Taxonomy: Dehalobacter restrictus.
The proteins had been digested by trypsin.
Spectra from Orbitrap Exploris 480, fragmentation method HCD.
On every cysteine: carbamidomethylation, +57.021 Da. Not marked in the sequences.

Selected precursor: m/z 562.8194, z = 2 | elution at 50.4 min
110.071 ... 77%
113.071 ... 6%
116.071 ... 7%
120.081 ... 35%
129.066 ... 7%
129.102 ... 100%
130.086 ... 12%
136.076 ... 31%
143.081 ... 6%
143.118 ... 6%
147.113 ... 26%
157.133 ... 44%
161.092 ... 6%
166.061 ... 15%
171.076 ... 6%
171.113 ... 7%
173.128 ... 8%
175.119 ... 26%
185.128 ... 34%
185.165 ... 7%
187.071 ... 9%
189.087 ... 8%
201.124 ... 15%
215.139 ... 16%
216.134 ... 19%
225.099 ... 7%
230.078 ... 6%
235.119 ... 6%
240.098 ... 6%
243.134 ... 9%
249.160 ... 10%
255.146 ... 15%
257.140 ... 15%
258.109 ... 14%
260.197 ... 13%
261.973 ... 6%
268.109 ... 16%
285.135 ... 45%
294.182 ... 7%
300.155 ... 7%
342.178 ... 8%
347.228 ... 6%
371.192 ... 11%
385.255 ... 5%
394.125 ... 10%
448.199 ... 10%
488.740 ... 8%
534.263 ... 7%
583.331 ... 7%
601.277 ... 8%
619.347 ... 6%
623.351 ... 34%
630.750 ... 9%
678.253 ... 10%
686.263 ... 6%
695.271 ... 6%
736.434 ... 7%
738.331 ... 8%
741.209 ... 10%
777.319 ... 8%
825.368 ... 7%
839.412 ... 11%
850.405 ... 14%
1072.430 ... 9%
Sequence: STSLIPIEHK
Certainty: 80%
Alternative assignments: something unlisted (20%)
Ions assigned:
110.071 ... 77% = immonium H
113.071 ... 6% = ?
116.071 ... 7% = ?
120.081 ... 35% = ?
129.066 ... 7% = ?
129.102 ... 100% = y1-18
130.086 ... 12% = y1-17
136.076 ... 31% = ?
143.081 ... 6% = ?
143.118 ... 6% = ?
147.113 ... 26% = y1
157.133 ... 44% = ?
161.092 ... 6% = a2
166.061 ... 15% = ?
171.076 ... 6% = b2-18
171.113 ... 7% = ?
173.128 ... 8% = ?
175.119 ... 26% = ?
185.128 ... 34% = ?
185.165 ... 7% = ?
187.071 ... 9% = ?
189.087 ... 8% = b2
201.124 ... 15% = ?
215.139 ... 16% = ?
216.134 ... 19% = ?
225.099 ... 7% = ?
230.078 ... 6% = ?
235.119 ... 6% = ?
240.098 ... 6% = ?
243.134 ... 9% = ?
249.160 ... 10% = ?
255.146 ... 15% = ?
257.140 ... 15% = ?
258.109 ... 14% = b3-18
260.197 ... 13% = ?
261.973 ... 6% = ?
268.109 ... 16% = ?
285.135 ... 45% = ?
294.182 ... 7% = ?
300.155 ... 7% = ?
342.178 ... 8% = ?
347.228 ... 6% = ?
371.192 ... 11% = b4-18
385.255 ... 5% = ?
394.125 ... 10% = ?
448.199 ... 10% = ?
488.740 ... 8% = ?
534.263 ... 7% = ?
583.331 ... 7% = ?
601.277 ... 8% = ?
619.347 ... 6% = ?
623.351 ... 34% = y5
630.750 ... 9% = ?
678.253 ... 10% = ?
686.263 ... 6% = ?
695.271 ... 6% = ?
736.434 ... 7% = y6
738.331 ... 8% = ?
741.209 ... 10% = ?
777.319 ... 8% = ?
825.368 ... 7% = ?
839.412 ... 11% = ?
850.405 ... 14% = ?
1072.430 ... 9% = ?